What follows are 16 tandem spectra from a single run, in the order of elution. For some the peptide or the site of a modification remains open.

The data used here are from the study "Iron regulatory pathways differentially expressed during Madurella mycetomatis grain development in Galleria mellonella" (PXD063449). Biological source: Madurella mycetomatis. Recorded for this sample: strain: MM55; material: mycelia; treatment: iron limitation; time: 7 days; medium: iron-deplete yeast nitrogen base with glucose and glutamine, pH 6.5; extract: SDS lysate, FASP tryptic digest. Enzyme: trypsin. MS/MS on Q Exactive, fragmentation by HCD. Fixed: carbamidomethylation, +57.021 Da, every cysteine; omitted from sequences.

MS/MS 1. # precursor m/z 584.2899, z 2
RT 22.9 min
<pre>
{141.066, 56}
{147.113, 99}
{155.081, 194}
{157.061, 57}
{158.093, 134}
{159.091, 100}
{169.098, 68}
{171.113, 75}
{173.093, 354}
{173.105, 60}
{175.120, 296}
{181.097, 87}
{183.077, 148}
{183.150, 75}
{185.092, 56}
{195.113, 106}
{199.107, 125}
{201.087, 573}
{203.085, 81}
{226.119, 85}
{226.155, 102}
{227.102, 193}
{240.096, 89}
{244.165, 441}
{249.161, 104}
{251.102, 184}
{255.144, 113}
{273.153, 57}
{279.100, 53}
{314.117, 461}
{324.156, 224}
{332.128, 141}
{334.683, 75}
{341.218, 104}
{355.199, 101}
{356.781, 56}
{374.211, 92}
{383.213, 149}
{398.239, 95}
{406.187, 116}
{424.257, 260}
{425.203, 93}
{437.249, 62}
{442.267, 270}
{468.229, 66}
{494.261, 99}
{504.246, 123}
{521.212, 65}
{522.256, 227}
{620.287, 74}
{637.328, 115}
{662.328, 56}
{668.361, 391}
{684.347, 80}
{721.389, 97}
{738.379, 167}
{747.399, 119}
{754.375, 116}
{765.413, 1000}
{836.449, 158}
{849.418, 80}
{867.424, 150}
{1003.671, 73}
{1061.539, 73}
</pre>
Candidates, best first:
1. EAMAPPEPTPK, 0.99
PTMs: none | Molecular formula: C51H82N12O17S | Protein: Pyruvate dehydrogenase E1 component subunit alpha (MMYC01_201181, A0A175WGA1) | Cleavage: one end was not made by the enzyme
Assignments:
y1: 147.11
y2: 244.17
y4: 442.27
y6: 668.36
y6++: 334.68
y7: 765.41
y7++: 383.21
y8: 836.45
b2: 201.09
b3: 332.13
y2-H2O: 226.16
y4-H2O: 424.26
y7-H2O: 747.40
b2-H2O: 183.08
b3-H2O: 314.12
a2: 173.09
internal AP: 169.10
internal PT-CO: 171.11
internal PT-H2O: 181.10
internal PP: 195.11
internal PT: 199.11
internal AM: 203.09
internal PE: 227.10
internal PPE: 324.16
internal PEPT: 425.20
internal PPEPT: 522.26

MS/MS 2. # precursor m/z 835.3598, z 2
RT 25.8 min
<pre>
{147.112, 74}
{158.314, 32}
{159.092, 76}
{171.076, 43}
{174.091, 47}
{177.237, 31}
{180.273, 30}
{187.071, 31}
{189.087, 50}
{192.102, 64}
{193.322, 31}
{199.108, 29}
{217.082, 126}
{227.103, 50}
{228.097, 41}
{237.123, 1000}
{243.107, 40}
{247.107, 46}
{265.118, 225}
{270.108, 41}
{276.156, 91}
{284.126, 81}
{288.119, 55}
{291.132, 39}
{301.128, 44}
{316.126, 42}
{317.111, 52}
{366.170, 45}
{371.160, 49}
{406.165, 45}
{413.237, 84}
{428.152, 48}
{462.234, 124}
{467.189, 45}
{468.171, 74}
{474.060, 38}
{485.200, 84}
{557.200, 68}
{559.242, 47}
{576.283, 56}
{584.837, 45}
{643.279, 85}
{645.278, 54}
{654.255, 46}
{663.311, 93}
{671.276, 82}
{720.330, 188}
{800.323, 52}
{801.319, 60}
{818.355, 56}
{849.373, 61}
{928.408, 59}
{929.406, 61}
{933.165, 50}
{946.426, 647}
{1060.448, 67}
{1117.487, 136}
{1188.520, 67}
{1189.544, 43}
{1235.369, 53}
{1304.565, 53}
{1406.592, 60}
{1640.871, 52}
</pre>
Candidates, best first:
1. TYTDAGNPEGSNWEK via the M+1 peak, 0.99
PTMs: none | Molecular formula: C71H101N19O28 | Protein: methionine--tRNA ligase (MMYC01_204748, A0A175W5W1)
Assignments:
y1: 147.11
y2: 276.16
y3: 462.23
y4: 576.28
y5: 663.31
y6: 720.33
y7: 849.37
y8: 946.43
y10: 1117.49
y10++: 559.24
y11: 1188.52
b2: 265.12
b3: 366.17
y8-H2O: 928.41
y8-NH3: 929.41
y12-H2O++: 643.28
b2-H2O: 247.11
a2: 237.12
internal DA: 187.07
internal TD-CO: 189.09
internal PE-CO: 199.11
internal TD: 217.08
internal PE: 227.10
internal AGN: 243.11
internal TDA-H2O: 270.11
internal PEG: 284.13
internal TDA: 288.12
internal NW: 301.13
internal PEGSN: 485.20
internal PEGSNW: 671.28
W immonium: 159.09

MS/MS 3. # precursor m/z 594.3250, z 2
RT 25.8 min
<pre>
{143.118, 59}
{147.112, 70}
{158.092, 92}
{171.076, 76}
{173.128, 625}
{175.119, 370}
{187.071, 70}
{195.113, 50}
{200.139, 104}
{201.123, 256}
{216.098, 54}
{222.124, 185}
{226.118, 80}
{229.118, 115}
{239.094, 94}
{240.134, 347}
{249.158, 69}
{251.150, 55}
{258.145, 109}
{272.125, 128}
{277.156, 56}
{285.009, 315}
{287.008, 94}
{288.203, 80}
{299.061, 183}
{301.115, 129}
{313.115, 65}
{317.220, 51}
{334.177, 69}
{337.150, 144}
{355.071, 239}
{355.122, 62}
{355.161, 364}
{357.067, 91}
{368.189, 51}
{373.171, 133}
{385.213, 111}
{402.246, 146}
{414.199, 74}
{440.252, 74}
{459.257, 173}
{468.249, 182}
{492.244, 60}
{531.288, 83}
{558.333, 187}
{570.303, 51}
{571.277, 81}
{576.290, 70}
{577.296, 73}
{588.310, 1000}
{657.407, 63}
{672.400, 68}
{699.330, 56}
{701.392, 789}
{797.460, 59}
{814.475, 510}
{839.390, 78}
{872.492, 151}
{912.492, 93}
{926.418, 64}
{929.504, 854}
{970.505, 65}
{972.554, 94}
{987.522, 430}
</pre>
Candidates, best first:
1. EKDLLGENIR via the M+1 peak, 0.99
PTMs: none | Molecular formula: C50H87N15O18 | Protein: NADH dehydrogenase [ubiquinone] 1 alpha subcomplex subunit 13 (MMYC01_204471, A0A175W995)
Assignments:
y1: 175.12
y2: 288.20
y3: 402.25
y4: 531.29
y5: 588.31
y6: 701.39
y7: 814.48
y8: 929.50
b2: 258.15
b3: 373.17
y1-NH3: 158.09
y5-H2O: 570.30
b2-H2O: 240.13
b3-H2O: 355.16
b4-H2O: 468.25
internal GE: 187.07
internal DL-CO: 201.12
internal DL: 229.12
internal GEN: 301.12
internal LGEN: 414.20

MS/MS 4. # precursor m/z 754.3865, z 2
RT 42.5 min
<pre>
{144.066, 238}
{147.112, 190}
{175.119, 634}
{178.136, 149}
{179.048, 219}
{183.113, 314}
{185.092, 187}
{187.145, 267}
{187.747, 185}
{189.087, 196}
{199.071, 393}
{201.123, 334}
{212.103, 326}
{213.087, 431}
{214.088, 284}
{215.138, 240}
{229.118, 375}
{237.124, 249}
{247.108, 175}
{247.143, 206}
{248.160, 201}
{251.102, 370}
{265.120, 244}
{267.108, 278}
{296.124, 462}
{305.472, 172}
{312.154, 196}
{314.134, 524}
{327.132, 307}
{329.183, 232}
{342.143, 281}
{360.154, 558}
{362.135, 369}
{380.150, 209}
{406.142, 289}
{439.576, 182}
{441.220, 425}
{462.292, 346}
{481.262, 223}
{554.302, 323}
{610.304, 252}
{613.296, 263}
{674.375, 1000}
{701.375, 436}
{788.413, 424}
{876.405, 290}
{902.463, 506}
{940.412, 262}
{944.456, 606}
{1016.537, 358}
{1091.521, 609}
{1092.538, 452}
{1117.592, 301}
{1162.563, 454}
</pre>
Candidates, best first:
1. IDYTLNNPDTLTK, 0.99
PTMs: none | Molecular formula: C66H106N16O24 | Protein: Curved DNA-binding protein (MMYC01_202452, A0A175WAI3) | Cleavage: one end was not made by the enzyme
Assignments:
y1: 147.11
y2: 248.16
y4: 462.29
y6: 674.38
y7: 788.41
y8: 902.46
b2: 229.12
a2: 201.12
internal PDT-H2O: 296.12
internal PDT: 314.13
internal TLN: 329.18

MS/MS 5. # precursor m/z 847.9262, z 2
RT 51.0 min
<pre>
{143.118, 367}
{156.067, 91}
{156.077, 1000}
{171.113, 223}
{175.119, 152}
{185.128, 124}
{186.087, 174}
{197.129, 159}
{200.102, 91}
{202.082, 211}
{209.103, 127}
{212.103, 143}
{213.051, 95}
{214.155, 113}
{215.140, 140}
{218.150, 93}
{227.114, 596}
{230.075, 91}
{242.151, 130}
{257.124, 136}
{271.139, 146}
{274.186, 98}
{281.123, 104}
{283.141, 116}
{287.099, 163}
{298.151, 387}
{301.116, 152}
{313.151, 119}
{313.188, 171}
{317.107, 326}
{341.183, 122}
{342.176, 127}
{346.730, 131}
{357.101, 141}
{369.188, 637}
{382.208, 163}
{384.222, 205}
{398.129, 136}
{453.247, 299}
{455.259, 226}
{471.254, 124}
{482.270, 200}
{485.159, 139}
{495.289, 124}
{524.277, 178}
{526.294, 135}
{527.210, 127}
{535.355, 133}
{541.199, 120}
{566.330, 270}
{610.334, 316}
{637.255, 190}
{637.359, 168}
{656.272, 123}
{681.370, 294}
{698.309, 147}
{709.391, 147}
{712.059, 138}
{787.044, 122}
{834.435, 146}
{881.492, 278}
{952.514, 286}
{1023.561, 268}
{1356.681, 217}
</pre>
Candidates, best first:
1. GISNDGQAASIAGAIAAAH, 0.99
PTMs: none | Molecular formula: C70H115N23O26 | Protein: Fructose-bisphosphate aldolase (MMYC01_201349, G0Z837) | Cleavage: one end was not made by the enzyme
Assignments:
y1: 156.08
y2: 227.11
y3: 298.15
y4: 369.19
y5: 482.27
y7: 610.33
y8: 681.37
y10: 881.49
y11: 952.51
y12: 1023.56
b2: 171.11
y2-H2O: 209.10
b6-NH3: 527.21
a2: 143.12
internal AGA: 200.10
internal IAG: 242.15
internal GQA: 257.12
internal QAA: 271.14
internal NDG: 287.10
internal DGQ: 301.12
internal IAGA: 313.19
internal SND: 317.11

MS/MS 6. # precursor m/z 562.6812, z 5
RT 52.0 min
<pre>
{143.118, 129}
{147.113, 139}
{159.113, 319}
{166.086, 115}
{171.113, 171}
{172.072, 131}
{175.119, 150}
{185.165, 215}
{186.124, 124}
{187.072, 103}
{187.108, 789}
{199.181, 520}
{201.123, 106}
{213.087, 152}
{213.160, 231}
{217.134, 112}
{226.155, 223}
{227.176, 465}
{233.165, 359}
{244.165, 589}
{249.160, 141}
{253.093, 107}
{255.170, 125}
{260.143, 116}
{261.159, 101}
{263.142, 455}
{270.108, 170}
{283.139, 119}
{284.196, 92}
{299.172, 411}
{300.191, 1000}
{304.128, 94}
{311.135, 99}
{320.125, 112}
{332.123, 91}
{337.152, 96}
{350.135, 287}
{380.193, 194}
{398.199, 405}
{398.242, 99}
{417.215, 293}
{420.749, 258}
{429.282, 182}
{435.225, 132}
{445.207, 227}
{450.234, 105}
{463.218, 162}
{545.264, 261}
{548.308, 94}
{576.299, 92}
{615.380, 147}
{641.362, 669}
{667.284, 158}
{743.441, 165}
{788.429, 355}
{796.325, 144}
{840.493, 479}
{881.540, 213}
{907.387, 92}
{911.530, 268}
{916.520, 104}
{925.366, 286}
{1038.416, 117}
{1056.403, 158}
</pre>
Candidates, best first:
1. EGYILFITADHGNAEEMKFPDGKPK via the M+2 peak, 0.90
PTMs: none | Molecular formula: C127H191N31O39S | Protein: 2,3-bisphosphoglycerate-independent phosphoglycerate mutase (MMYC01_206046, A0A175VZ47)
Assignments:
y1: 147.11
y2: 244.17
y4: 429.28
y6: 641.36
y7: 788.43
y8: 916.52
b2: 187.07
b3: 350.14
b4: 463.22
b5: 576.30
y2-H2O: 226.16
b3-H2O: 332.12
b4-H2O: 445.21
a4: 435.23
a5: 548.31
internal PDG: 270.11

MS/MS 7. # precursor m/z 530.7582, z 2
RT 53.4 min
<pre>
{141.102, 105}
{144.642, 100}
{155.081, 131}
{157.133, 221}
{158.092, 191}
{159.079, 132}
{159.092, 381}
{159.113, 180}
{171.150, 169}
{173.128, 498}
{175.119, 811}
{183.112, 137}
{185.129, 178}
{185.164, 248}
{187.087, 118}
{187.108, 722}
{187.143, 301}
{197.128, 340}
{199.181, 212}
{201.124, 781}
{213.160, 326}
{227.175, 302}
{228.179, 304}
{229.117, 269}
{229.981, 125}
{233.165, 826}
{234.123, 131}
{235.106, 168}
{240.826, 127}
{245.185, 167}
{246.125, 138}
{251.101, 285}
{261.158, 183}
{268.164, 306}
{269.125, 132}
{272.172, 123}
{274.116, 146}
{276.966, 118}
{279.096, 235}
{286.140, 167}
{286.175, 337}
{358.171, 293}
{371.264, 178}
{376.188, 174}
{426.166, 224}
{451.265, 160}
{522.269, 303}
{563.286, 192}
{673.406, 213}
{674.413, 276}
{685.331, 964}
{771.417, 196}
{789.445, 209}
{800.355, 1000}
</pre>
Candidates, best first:
1. FLDYFAER, 0.95
PTMs: none | Molecular formula: C51H69N11O14 | Protein: Alanine--tRNA ligase (ALA1, A0A175W3M3) | Cleavage: one end was not made by the enzyme
Assignments:
y1: 175.12
y4: 522.27
y5: 685.33
y6: 800.36
b2: 261.16
b3: 376.19
y1-NH3: 158.09
b3-H2O: 358.17
a2: 233.17
internal DYF: 426.17

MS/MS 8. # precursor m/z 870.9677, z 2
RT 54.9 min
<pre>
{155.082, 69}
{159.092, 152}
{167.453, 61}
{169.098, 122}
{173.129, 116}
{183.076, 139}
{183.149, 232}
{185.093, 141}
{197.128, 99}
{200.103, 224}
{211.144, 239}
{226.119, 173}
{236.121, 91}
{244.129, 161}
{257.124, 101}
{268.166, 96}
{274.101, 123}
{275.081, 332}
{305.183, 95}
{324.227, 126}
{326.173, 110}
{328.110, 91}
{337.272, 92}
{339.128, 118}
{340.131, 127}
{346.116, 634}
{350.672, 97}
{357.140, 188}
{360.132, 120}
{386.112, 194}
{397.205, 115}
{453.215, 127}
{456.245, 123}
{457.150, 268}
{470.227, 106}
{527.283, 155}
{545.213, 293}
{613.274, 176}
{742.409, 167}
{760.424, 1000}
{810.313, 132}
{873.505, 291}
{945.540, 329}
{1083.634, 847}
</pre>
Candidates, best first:
1. AQCNAIPILPSTGLASK, 0.90
PTMs: only the fixed ones | Molecular formula: C75H129N21O24S | Protein: Histidine biosynthesis trifunctional protein (MMYC01_200624, A0A175WIR1) | Cleavage: one end was not made by the enzyme
Assignments:
y3: 305.18
y8: 760.42
y9: 873.51
y11: 1083.63
b2: 200.10
b3: 360.13
b5: 545.21
y8-H2O: 742.41
b2-NH3: 183.08
b4-NH3: 457.15
internal IPI: 324.23
internal CNA: 346.12
internal PSTGL: 456.25
internal PSTGLA: 527.28

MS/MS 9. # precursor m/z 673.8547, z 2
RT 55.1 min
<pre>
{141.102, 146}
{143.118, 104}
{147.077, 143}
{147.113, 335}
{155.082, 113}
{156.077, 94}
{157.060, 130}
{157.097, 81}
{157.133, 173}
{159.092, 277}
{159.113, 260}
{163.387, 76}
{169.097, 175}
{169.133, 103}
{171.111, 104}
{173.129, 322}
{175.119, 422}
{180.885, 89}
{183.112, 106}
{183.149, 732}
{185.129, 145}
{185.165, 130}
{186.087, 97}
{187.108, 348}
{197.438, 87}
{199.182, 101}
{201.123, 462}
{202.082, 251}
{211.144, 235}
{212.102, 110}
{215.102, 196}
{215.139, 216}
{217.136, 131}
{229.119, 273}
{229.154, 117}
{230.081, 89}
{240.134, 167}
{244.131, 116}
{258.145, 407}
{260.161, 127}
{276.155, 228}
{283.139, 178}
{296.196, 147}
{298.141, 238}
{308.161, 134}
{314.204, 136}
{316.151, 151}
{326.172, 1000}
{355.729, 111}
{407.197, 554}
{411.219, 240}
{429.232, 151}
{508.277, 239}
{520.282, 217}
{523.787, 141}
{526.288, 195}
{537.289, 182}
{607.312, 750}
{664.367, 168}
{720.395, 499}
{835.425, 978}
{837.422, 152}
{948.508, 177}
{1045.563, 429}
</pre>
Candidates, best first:
1. VSNPIDISLMEK via the M+1 peak, 0.99
PTMs: none | Molecular formula: C58H100N14O20S | Protein: Bromodomain-containing factor 1 (MMYC01_200206, A0A175WID9)
Assignments:
y1: 147.11
y2: 276.16
y3: 407.20
y4: 520.28
y5: 607.31
y6: 720.40
y7: 835.43
y8: 948.51
y9: 1045.56
b2: 187.11
y2-H2O: 258.15
b2-H2O: 169.10
b3-H2O: 283.14
a2: 159.11
internal DIS-H2O: 298.14
internal DIS: 316.15
internal PID: 326.17
internal IDIS: 429.23
internal PIDIS: 526.29

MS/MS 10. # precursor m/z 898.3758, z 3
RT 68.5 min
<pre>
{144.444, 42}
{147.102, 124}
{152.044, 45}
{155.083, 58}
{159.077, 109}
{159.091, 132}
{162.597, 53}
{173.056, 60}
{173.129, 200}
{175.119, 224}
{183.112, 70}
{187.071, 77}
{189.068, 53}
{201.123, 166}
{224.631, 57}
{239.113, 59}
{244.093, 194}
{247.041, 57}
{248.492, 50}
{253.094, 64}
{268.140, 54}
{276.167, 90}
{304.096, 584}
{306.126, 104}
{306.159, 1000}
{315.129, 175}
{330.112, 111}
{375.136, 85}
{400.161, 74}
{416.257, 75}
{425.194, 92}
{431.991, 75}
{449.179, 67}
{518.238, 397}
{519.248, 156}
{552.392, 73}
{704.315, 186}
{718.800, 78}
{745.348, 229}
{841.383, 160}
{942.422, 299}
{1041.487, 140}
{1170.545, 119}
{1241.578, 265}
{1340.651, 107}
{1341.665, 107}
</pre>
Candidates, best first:
1. MGDAADGSDSMADQVAEVTHWPDMR via the M+1 peak, 0.99
PTMs: none | Molecular formula: C109H166N32O42S3 | Protein: Diphosphomevalonate decarboxylase (MMYC01_208713, A0A175VSK8)
Assignments:
y1: 175.12
y2: 306.16
y4: 518.24
y5: 704.32
y6: 841.38
y7: 942.42
y8: 1041.49
y9: 1170.55
y10: 1241.58
y11: 1340.65
b2: 189.07
b3: 304.10
b4: 375.14
internal DA-CO: 159.08
internal GD: 173.06
internal VT-CO: 173.13
internal VT-H2O: 183.11
internal DA: 187.07
internal VT: 201.12
internal TH: 239.11
internal DQ: 244.09
internal ADQ: 315.13
internal THW: 425.19
W immonium: 159.09
y11 isotope: 1341.67

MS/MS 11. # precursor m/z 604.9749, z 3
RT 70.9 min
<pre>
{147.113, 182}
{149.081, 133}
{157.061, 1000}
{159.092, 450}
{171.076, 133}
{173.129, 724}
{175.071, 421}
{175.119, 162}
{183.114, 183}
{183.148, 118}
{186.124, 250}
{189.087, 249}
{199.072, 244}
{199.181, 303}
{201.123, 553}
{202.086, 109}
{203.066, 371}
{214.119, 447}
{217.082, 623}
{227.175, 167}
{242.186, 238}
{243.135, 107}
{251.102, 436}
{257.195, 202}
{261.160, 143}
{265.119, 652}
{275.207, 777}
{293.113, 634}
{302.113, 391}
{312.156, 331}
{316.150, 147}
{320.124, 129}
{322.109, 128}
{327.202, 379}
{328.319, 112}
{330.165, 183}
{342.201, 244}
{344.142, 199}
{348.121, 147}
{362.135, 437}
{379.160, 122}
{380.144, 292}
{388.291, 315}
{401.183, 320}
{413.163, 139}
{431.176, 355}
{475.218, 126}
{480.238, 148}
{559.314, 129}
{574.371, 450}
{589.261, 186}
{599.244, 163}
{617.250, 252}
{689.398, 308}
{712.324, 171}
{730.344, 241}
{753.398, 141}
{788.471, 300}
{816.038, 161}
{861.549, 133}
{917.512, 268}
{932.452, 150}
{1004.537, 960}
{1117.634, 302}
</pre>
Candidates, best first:
1. SDYESLLSEVDWIKK via the M+1 peak, 0.99
PTMs: none | Molecular formula: C82H126N18O28 | Protein: Aldehyde dehydrogenase (MMYC01_201476, A0A175VV00)
Assignments:
y1: 147.11
y2: 275.21
y3: 388.29
y4: 574.37
y5: 689.40
y6: 788.47
y7: 917.51
y8: 1004.54
y9: 1117.63
y9++: 559.31
b2: 203.07
y2-H2O: 257.20
b3-H2O: 348.12
a2: 175.07
internal ESL-H2O: 312.16
internal SEV: 316.15
internal ESL: 330.17
internal EVD: 344.14
internal YES-H2O: 362.14
internal YES: 380.14
internal VDW: 401.18
internal SEVD: 431.18
W immonium: 159.09

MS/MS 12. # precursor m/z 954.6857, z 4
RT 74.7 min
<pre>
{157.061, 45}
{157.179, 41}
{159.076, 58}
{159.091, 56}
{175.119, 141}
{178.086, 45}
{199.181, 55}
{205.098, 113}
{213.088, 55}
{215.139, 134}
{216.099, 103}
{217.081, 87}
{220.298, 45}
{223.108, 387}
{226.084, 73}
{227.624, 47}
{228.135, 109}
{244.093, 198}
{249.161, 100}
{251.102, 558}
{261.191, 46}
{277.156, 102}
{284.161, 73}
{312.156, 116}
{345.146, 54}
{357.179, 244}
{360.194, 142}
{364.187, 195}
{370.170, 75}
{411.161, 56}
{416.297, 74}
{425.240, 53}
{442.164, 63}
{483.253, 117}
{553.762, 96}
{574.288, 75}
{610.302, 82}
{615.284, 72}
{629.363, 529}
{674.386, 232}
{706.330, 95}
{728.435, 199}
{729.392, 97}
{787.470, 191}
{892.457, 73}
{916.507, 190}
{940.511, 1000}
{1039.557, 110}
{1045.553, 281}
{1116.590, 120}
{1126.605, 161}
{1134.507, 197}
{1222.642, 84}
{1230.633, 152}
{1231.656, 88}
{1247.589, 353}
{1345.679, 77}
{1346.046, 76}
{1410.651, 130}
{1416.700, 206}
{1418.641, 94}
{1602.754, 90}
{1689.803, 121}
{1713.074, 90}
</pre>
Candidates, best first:
1. SYLLNEIFGASEDESAFDHSADADNAEEIEELKR via the M+1 peak, 0.85
PTMs: none | Molecular formula: C163H244N42O64 | Protein: Ubiquitin-activating enzyme E1-like (MMYC01_206320, A0A175W0V2)
Assignments:
y1: 175.12
y3: 416.30
y5: 674.39
y6: 787.47
y7: 916.51
y8: 1045.55
y9: 1116.59
y10: 1230.63
y11: 1345.68
y12: 1416.70
y14: 1602.75
y15: 1689.80
b2: 251.10
b3: 364.19
b5-NH3: 574.29
a2: 223.11
internal GAS: 216.10
internal LNE: 357.18
internal DHSA: 411.16

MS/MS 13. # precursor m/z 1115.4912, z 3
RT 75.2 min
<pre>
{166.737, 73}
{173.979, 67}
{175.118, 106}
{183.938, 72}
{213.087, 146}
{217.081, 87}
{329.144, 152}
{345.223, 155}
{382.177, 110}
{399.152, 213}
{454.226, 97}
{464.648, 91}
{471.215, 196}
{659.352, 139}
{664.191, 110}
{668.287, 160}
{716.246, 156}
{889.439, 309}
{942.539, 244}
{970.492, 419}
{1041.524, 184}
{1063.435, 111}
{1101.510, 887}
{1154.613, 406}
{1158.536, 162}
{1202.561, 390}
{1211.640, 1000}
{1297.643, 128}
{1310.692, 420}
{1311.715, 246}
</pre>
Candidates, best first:
1. NNDDEQYIWESSAGGTFNITPDTEGEQLGR via the M+1 peak, 0.55
Assignments:
y1: 175.12
y3: 345.22
y6: 659.35
y8: 889.44
y10: 1101.51
y11: 1202.56
b6: 716.25
y12-H2O: 1297.64

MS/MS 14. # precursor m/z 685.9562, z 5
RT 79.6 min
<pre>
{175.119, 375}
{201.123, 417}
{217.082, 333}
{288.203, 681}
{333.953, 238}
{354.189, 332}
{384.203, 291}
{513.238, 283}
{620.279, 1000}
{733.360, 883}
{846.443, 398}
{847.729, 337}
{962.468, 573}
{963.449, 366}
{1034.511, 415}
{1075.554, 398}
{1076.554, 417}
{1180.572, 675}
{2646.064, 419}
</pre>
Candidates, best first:
1. FSNRDIITQIVTSEINGDKIFASAYSHELR via the M+1 peak, 0.85
PTMs: none | Molecular formula: C151H238N42O49 | Protein: Large ribosomal subunit protein uL18 C-terminal eukaryotes domain-containing protein (MMYC01_200310, A0A175WE75)
Assignments:
y1: 175.12
y2: 288.20
y8: 962.47
y10: 1180.57
b5: 620.28
b6: 733.36
b7: 846.44
b9: 1075.55
internal VT: 201.12
internal SE: 217.08
b9 isotope: 1076.55

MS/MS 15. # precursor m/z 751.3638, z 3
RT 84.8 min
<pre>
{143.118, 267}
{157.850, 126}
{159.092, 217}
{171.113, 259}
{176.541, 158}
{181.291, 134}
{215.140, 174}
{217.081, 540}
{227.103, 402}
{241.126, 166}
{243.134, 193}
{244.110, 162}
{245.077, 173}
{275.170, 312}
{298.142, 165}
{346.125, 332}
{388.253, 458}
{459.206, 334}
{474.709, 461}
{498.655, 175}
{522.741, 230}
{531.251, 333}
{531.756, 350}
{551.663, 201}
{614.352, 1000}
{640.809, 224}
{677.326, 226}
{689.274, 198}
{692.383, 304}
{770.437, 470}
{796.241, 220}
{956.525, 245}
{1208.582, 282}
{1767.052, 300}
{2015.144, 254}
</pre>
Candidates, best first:
1. TDELVSMLENYGEGVPEIGAK via the M+1 peak, 0.85
PTMs: none | Molecular formula: C97H155N23O36S | Protein: Essential for maintenance of the cell wall protein 1 (MMYC01_201710, A0A175WF52)
Assignments:
y3: 275.17
y4: 388.25
y6: 614.35
y8: 770.44
b2: 217.08
b3: 346.13
b4: 459.21

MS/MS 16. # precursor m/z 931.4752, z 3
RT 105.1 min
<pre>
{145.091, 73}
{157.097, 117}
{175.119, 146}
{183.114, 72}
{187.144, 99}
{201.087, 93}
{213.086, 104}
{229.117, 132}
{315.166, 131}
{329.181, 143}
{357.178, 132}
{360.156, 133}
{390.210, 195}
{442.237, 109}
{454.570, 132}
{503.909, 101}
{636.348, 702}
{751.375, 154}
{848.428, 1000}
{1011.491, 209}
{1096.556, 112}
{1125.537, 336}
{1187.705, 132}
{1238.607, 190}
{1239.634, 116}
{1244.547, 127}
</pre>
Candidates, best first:
1. GVEAVDNIVSGAVELTLNYPDFVNTR, 0.90
PTMs: none | Molecular formula: C123H194N32O42 | Protein: Ferredoxin--NADP reductase (MMYC01_205425, A0A175W331) | Cleavage: one end was not made by the enzyme
Assignments:
y1: 175.12
y3: 390.21
y5: 636.35
y6: 751.38
y7: 848.43
y8: 1011.49
y9: 1125.54
b2: 157.10
b4: 357.18
a4: 329.18
internal EA: 201.09
internal PD: 213.09
internal VE: 229.12
internal VNT: 315.17
internal PDF: 360.16